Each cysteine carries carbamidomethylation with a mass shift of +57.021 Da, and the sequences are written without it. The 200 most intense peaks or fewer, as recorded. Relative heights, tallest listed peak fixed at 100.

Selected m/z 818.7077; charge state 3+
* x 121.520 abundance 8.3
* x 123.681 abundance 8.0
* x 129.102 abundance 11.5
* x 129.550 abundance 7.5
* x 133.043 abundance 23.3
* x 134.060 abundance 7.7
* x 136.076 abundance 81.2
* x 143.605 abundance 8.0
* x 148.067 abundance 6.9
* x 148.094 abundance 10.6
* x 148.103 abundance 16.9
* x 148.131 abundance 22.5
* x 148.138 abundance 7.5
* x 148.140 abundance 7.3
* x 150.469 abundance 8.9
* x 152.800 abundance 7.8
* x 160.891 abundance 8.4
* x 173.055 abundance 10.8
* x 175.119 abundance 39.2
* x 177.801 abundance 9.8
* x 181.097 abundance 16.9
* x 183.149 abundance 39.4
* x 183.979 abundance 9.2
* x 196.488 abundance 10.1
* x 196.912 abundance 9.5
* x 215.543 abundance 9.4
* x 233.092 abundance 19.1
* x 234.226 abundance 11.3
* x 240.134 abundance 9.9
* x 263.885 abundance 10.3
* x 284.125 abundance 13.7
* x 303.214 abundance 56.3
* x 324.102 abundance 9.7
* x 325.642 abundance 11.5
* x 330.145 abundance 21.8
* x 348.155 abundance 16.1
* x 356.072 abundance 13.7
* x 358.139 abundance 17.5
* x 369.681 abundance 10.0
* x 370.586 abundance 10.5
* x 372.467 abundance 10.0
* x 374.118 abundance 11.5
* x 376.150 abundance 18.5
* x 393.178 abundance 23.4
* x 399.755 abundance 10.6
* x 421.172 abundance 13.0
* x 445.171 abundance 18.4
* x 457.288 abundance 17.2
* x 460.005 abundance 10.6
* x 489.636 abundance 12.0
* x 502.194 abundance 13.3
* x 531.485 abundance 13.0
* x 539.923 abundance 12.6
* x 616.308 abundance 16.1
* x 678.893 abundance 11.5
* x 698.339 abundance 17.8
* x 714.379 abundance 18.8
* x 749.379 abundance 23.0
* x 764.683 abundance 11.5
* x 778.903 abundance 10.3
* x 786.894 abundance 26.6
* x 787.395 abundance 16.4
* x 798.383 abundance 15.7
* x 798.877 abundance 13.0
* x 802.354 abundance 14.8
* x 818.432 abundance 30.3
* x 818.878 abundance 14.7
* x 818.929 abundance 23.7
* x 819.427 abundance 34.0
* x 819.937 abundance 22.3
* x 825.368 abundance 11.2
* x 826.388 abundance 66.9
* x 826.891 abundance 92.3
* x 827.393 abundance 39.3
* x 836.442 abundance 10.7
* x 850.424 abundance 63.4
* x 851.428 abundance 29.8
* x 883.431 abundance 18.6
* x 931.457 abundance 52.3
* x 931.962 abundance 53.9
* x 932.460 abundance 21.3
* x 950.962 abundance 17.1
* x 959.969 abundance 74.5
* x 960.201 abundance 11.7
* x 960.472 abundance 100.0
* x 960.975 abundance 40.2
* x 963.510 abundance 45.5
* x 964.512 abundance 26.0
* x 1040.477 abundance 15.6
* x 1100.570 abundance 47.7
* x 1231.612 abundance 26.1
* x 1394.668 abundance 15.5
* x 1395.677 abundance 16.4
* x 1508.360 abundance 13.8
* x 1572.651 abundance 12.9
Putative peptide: (-17.03)-QTYCGPIGAEYMHITSTEEKR (confidence 0.99)
PTMs: cyclisation to pyroglutamate on the N-terminus | Elemental formula: C105H160N28O36S2 | Precursor mass error: +0.9 ppm | Share of listed intensity explained: 55% | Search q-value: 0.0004 | Source protein: 2-oxoglutarate dehydrogenase E1 component (sucA, P0AFG5) | Protein positions: 162-182 | Measured neutral mass: 2453.101 Da | Order taken from the database: Q1-Y3, P6-I7, G8-E10, S16-E19
Marked peaks: y1 at 175.119, y2 at 303.214, y6 at 749.379, y7 at 850.424, y8 at 963.510, y9 at 1100.570, y10 at 1231.612, y10^2 at 616.308, y11 at 1394.668, y14^2 at 826.388, y16^2 at 931.457, y17^2 at 959.969, b3 at 376.150, y17-18^2 at 950.962, b3-18 at 358.139, a3 at 348.155, internal GAEY at 421.172, imm(C(cam)) at 133.043, imm(Y) at 136.076, y14^2 M+1 at 826.891, y14^2 M+2 at 827.393, y7 M+1 at 851.428, y16^2 M+1 at 931.962, y16^2 M+2 at 932.460, y17^2 M+1 at 960.472, y17^2 M+2 at 960.975, y8 M+1 at 964.512, y11 M+1 at 1395.677

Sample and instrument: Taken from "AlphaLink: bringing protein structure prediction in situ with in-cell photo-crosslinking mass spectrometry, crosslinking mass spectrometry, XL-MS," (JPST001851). This one is from Escherichia coli. Escherichia coli K12 cells were grown with the photo-reactive amino acid photo-leucine and UV crosslinked in vivo; the membrane fraction was digested and crosslinked peptides enriched by strong cation exchange and size-exclusion chromatography. The crosslinks serve as distance restraints for AlphaLink, a modified AlphaFold2 that integrates experimental contacts into structure prediction. Conditions of this sample: run type: fraction series; strain: K12; material: cells; treatment: photo-leucine labelling and in-cell UV crosslinking; dose: 0.75 mM photo-leucine; time: 22 h growth; medium: M9 minimal medium with 0.2% glucose; extract: membrane fraction, crosslinked peptides enriched by SCX and SEC; fraction: SCX20_SEC10. Enzymatic digestion was performed using trypsin. Instrument of acquisition: Orbitrap Fusion Lumos.